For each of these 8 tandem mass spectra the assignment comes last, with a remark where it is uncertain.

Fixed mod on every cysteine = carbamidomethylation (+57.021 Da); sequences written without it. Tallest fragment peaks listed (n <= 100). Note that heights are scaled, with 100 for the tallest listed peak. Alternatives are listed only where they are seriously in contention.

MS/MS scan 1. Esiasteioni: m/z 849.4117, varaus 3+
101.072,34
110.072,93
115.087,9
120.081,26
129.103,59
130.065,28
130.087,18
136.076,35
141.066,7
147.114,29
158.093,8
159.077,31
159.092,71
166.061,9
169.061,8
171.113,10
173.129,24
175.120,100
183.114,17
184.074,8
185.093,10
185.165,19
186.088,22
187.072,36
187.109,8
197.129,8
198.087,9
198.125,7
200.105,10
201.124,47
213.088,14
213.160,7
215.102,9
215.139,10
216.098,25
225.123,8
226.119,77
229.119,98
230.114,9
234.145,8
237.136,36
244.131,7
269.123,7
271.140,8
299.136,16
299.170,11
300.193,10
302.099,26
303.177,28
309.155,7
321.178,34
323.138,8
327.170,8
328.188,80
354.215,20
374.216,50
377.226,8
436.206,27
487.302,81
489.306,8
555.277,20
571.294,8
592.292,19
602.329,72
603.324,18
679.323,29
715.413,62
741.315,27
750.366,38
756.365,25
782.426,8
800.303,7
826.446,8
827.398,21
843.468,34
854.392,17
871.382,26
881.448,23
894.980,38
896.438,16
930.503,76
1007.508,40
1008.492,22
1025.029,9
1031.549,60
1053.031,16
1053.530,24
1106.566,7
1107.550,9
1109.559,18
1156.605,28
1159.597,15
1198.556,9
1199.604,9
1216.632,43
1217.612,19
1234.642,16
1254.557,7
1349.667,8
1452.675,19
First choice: DADPQKSEWASLGQTSQLDLAQR isolated at M+2 (confidence 95%)
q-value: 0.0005 | Source protein: WSC domain-containing protein (NCU01395, Q7S766)
Peak annotations: Imm-Q at 101.072; y1-NH3 at 158.093; a2 at 159.077; Imm-W at 159.092; b2-H2O at 169.061; y1 at 175.120; b2 at 187.072; int(LGQ) at 299.170; b3 at 302.099; y2 at 303.177; int(PQK) at 354.215; y3 at 374.216; y4 at 487.302; y5 at 602.329; y6 at 715.413; int(PQKSEW) at 756.365; y7-NH3 at 826.446; y7 at 843.468; b8 at 871.382; y8 at 930.503; y9 at 1031.549; y10 at 1159.597; y11-NH3 at 1199.604; y11 at 1216.632

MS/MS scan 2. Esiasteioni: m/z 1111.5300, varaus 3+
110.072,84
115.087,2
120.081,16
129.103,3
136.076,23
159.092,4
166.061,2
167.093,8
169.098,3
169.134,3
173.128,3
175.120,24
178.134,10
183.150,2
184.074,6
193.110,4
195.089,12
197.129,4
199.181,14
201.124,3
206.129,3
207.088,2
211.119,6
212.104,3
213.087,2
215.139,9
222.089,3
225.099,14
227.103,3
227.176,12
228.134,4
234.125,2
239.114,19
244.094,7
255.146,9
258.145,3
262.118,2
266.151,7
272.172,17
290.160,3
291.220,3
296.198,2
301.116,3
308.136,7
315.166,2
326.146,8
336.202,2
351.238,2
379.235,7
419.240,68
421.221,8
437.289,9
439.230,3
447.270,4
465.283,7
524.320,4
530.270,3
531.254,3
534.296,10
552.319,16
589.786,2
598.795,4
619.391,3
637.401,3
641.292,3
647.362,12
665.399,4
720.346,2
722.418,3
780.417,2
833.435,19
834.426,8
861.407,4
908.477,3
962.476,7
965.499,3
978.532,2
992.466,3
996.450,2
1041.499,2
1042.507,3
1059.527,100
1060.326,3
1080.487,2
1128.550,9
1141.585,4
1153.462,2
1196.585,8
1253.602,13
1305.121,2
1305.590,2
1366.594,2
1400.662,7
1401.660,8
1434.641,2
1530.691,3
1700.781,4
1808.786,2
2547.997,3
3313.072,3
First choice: LLTHSLGGEGYLNFEGNEFGHPEWLDFPR isolated at M+1 (confidence 90%); alternatively LLTHSLGGEGYLN[+0.9840]FEGNEFGHPEWLDFPR (confidence 5%)
A deamidated peptide is hard to tell from a heavier isotope of the unmodified one.
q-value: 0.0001 | Source protein: 1,4-alpha-glucan-branching enzyme (NCU05429, V5IQZ6)
Peak annotations under the best match: Imm-H at 110.072; Imm-F at 120.081; Imm-Y at 136.076; Imm-W at 159.092; int(GH-CO) at 167.093; int(SL-CO) at 173.128; y1 at 175.120; int(GH) at 195.089; int(LT-H2O) at 197.129; a2 at 199.181; int(SL) at 201.124; int(HS-H2O) at 207.088; int(TH-CO) at 211.119; int(LT) at 215.139; int(HS) at 225.099; int(PE) at 227.103; b2 at 227.176; int(LN) at 228.134; int(NF-CO) at 234.125; int(TH) at 239.114; int(NE) at 244.094; y2-NH3 at 255.146; int(SLG) at 258.145; int(NF) at 262.118; y2 at 272.172; int(EGN) at 301.116; int(THS-H2O) at 308.136; int(SLGG) at 315.166; int(THS) at 326.146; y3 at 419.240; a4 at 437.289; int(LTHS) at 439.230; b4-H2O at 447.270; b4 at 465.283; a5 at 524.320; y8 2+ at 530.270; b5-H2O at 534.296; b5 at 552.319; y9-H2O 2+ at 589.786; y9 2+ at 598.795; a6 at 637.401; int(PEWLD) at 641.292; y5 at 647.362; b6 at 665.399; b7 at 722.418; y6 at 833.435; b9 at 908.477; y7 at 962.476; b10 at 965.499; y8-H2O at 1041.499; y8-NH3 at 1042.507; y8 at 1059.527; b11 at 1128.550; y9 at 1196.585; y10 at 1253.602; y22 2+ at 1305.590; y11 at 1400.662; y11 13C at 1401.660; b27 2+ at 1530.691; y14 at 1700.781

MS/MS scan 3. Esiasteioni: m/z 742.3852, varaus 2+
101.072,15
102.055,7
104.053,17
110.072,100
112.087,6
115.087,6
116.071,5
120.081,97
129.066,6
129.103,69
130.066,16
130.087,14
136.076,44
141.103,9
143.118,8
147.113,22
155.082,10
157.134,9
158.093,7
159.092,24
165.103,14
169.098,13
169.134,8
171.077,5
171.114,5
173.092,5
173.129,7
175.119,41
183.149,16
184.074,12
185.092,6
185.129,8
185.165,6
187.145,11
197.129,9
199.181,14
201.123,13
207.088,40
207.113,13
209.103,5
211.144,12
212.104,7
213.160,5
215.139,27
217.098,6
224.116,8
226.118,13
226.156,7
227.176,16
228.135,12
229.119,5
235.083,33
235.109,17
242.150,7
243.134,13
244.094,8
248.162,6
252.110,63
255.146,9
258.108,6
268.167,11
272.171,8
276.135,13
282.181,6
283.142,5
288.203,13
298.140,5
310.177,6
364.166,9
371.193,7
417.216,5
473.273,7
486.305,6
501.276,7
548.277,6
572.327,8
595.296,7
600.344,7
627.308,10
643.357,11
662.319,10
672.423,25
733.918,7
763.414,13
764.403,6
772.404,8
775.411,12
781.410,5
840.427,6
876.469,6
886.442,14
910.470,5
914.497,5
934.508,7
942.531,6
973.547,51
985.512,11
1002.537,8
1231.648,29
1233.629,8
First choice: HNPAEFDWVVIR isolated at M+1 (confidence 60%); alternatively FSFQPIYNPTIR isolated at M+1 (confidence 15%)
Another sequence also explains some of the peaks.
Peak annotations under the best match: Imm-E at 102.055; Imm-H at 110.072; Imm-R-NH3 at 112.087; Imm-F at 120.081; y1-NH3 at 158.093; Imm-W at 159.092; y1 at 175.119; a2 at 224.116; b2-NH3 at 235.083; b2 at 252.110; int(NPA) at 283.142; y2 at 288.203; int(PAE) at 298.140; y5 at 672.423; y7 at 934.508; y10 at 1231.648

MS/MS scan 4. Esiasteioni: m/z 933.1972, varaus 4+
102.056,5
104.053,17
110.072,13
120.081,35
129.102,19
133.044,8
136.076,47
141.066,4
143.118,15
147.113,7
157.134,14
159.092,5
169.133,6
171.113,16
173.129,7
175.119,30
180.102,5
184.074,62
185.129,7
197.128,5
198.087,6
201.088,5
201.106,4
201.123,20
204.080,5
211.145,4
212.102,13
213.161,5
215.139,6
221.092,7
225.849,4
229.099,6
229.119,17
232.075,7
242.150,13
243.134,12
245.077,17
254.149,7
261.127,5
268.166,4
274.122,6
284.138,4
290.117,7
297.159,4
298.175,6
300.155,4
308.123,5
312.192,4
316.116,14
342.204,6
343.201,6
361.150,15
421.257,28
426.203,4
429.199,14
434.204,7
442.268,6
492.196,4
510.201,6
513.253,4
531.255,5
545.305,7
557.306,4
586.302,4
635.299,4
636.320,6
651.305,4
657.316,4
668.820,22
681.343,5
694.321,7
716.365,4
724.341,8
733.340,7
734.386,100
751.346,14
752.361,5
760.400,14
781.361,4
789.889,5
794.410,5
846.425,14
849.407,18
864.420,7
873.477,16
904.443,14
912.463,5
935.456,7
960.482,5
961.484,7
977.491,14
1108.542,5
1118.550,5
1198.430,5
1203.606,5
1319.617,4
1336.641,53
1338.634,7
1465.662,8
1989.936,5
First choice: YGSAMALGIACAGTGLDEAIDLLEPMMKDPTDFVR isolated at M+1 (confidence 99%)
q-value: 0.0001 | Source protein: 26S proteasome regulatory subunit RPN2 (rpn-2, Q7S0G3)
Peak annotations: Imm-E at 102.056; Imm-M at 104.053; Imm-F at 120.081; Imm-C(cam) at 133.044; Imm-Y at 136.076; int(LG-CO) at 143.118; int(AL-CO) at 157.134; int(LG) at 171.113; y1 at 175.119; int(AL) at 185.129; int(EA) at 201.088; int(PM-CO) at 201.106; int(LD-CO) at 201.123; int(AC-CO) at 204.080; int(LE-CO) at 215.139; b2 at 221.092; int(PM) at 229.099; int(LD) at 229.119; int(AC) at 232.075; int(ALG) at 242.150; int(LE) at 243.134; int(DE) at 245.077; int(AMA) at 274.122; b3-H2O at 290.117; int(AID) at 300.155; b3 at 308.123; int(IDL) at 342.204; b4-H2O at 361.150; y3 at 421.257; int(LDEA) at 429.199; b5-H2O at 492.196; b5 at 510.201; y11 2+ at 668.820; b7 at 694.321; y6-H2O at 716.365; y12-H2O 2+ at 724.341; y12 2+ at 733.340; y6 at 734.386; b8 at 751.346; y13-NH3 2+ at 781.361; y13 2+ at 789.889; y14 2+ at 846.425; y7 at 849.407; b9 at 864.420; b10 at 935.456; y16 2+ at 960.482; y8 at 977.491; y9 at 1108.542; y11-NH3 at 1319.617; y11 at 1336.641; y12 at 1465.662

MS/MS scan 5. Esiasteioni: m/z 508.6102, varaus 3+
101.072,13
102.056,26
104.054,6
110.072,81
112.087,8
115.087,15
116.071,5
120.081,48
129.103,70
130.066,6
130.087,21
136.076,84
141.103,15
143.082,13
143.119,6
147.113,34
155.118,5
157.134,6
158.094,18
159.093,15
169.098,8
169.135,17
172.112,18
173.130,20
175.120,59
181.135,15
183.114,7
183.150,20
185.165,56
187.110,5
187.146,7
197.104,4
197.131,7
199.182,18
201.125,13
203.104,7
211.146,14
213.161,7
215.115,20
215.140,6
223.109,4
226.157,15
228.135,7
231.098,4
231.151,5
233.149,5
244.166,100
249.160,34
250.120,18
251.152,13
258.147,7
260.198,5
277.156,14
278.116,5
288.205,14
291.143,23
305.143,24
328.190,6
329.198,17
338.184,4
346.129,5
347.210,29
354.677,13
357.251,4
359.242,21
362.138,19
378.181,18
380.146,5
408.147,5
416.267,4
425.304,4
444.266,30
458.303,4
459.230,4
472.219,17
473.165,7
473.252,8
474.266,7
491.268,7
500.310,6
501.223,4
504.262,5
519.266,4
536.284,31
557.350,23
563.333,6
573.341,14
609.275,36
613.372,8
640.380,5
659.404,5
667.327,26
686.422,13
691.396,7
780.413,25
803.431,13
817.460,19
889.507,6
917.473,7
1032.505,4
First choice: KAFPITEDYTIPK isolated at M+1 (confidence 99%)
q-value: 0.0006 | Source protein: sterol 22-desaturase (NCU05278, Q7S8K7)
Peak annotations: Imm-E at 102.056; Imm-F at 120.081; y1-H2O at 129.103; y1-NH3 at 130.087; Imm-Y at 136.076; y1 at 147.113; b2-NH3 at 183.114; y2-H2O at 226.157; y2 at 244.166; b3-H2O at 329.198; int(TED) at 346.129; b3 at 347.210; y3 at 357.251; int(DYT-H2O) at 362.138; int(DYT) at 380.146; a4 at 416.267; b4 at 444.266; y4 at 458.303; b5 at 557.350; b6-H2O at 640.380

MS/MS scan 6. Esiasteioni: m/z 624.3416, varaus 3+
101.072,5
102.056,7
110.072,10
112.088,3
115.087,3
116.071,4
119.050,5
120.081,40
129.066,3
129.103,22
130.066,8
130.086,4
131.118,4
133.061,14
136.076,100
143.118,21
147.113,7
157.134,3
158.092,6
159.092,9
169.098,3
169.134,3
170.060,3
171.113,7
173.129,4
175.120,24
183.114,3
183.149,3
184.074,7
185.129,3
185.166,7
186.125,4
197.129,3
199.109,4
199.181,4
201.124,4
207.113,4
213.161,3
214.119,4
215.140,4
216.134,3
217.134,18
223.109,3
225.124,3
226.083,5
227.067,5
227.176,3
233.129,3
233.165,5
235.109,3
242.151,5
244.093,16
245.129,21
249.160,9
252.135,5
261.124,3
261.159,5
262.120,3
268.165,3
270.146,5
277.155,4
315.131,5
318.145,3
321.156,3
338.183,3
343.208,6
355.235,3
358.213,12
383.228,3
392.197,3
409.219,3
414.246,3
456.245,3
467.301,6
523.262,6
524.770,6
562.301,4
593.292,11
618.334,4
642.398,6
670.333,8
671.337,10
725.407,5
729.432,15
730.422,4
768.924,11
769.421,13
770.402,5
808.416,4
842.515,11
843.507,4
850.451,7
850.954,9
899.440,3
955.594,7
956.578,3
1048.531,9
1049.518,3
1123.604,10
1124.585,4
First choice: GIYSGIRPPYFSPLFR isolated at M+1 (confidence 35%)
Peak annotations: Imm-R-NH3 at 112.088; Imm-F at 120.081; Imm-Y at 136.076; a2 at 143.118; y1-NH3 at 158.092; b2 at 171.113; y1 at 175.120; int(PLF) at 358.213; int(SGIR) at 414.246; y7-H2O 2+ at 456.245; y9 2+ at 562.301; precursor-NH3 3+ at 618.334; y12 2+ at 725.407; y13 2+ at 768.924; y13 2+ 13C at 769.421; y14 2+ at 850.451; y14 2+ 13C at 850.954; y9 at 1123.604

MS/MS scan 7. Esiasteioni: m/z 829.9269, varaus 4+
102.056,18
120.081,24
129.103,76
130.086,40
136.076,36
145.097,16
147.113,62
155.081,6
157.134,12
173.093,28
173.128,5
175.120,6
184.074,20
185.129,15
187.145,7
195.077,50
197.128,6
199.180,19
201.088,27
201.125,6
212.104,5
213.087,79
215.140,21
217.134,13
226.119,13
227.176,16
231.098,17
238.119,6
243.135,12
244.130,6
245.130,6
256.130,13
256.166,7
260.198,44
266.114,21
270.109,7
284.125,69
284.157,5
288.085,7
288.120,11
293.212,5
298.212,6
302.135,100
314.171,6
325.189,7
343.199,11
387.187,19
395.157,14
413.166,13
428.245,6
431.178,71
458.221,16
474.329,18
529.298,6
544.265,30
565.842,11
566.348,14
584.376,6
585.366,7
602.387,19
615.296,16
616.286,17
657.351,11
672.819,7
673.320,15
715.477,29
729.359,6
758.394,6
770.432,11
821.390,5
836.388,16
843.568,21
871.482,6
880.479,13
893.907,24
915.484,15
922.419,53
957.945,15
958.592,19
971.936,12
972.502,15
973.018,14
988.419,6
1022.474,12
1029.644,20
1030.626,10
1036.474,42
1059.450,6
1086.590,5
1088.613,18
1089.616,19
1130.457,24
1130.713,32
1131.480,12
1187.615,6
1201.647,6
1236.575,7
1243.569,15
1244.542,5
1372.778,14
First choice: S[+79.9663]TAELATSYAALILADDGVEITADKIQTIIK isolated at M+2 (confidence 55%); alternatively ST[+79.9663]AELATSYAALILADDGVEITADKIQTIIK isolated at M+2 (confidence 20%); alternatively STAELATS[+79.9663]YAALILADDGVEITADKIQTIIK isolated at M+2 (confidence 5%)
The site of the modification is ambiguous.
Peak annotations under the best match: Imm-E at 102.056; y1-H2O at 129.103; y1-NH3 at 130.086; Imm-Y at 136.076; y1 at 147.113; y3 2+ at 187.145; y2 at 260.198; y4 at 474.329; y10 2+ at 565.842; y10 2+ 13C at 566.348; y5-H2O at 584.376; y5-NH3 at 585.366; y5 at 602.387; y6 at 715.477; y7 at 843.568; y17 2+ at 915.484; y8 at 958.592; y9 at 1029.644

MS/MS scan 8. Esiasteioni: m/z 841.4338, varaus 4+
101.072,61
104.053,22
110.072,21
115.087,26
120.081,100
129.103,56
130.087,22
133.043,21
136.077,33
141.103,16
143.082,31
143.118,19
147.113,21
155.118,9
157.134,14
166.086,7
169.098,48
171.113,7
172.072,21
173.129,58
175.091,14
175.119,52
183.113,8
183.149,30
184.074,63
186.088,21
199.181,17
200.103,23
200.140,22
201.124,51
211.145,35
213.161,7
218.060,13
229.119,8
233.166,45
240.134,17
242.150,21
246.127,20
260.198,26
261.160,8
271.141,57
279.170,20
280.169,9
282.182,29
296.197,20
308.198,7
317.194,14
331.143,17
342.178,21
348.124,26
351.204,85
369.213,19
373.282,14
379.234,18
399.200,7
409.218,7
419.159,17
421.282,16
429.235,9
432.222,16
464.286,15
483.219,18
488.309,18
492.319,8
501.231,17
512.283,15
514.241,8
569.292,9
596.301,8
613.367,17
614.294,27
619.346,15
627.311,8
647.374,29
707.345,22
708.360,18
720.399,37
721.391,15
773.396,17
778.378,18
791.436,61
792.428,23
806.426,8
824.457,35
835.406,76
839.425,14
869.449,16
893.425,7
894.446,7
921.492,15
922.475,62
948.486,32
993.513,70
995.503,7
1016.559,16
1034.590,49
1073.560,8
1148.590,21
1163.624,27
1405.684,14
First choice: AAQAGLNFIKLDGDIGCLVN[+0.9840]GAGLAMATMDIIK (confidence 55%); alternatively AAQAGLN[+0.9840]FIKLDGDIGCLVNGAGLAMATMDIIK (confidence 35%); alternatively AAQAGLNFIKLDGDIGCLVNGAGLAMATMDIIK isolated at M+1 (confidence 5%)
Source protein: Succinate--CoA ligase [ADP-forming] subunit beta, mitochondrial (tca-9, Q9P567)
Peak annotations under the best match: Imm-Q at 101.072; Imm-M at 104.053; a2 at 115.087; Imm-F at 120.081; y1-H2O at 129.103; y1-NH3 at 130.087; Imm-C(cam) at 133.043; b2 at 143.082; y1 at 147.113; int(GAG) at 186.088; int(AGL) at 242.150; y2 at 260.198; b3 at 271.141; int(IGC) at 331.143; b4 at 342.178; int(TMD) at 348.124; y3 at 373.282; b5 at 399.200; int(ATMD) at 419.159; int(GLNF) at 432.222; y4 at 488.309; b6 at 512.283; y5 at 619.346; y6 at 720.399; b8 at 773.396; y7 at 791.436; b9-NH3 at 869.449; y8 at 922.475; y9 at 993.513; y11 at 1163.624

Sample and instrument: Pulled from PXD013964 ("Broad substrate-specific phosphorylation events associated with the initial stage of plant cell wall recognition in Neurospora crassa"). Taxon: Neurospora crassa. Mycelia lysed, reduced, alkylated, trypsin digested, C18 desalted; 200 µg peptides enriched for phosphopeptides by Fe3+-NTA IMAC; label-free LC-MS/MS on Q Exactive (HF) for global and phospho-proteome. The peptides result from digestion with trypsin.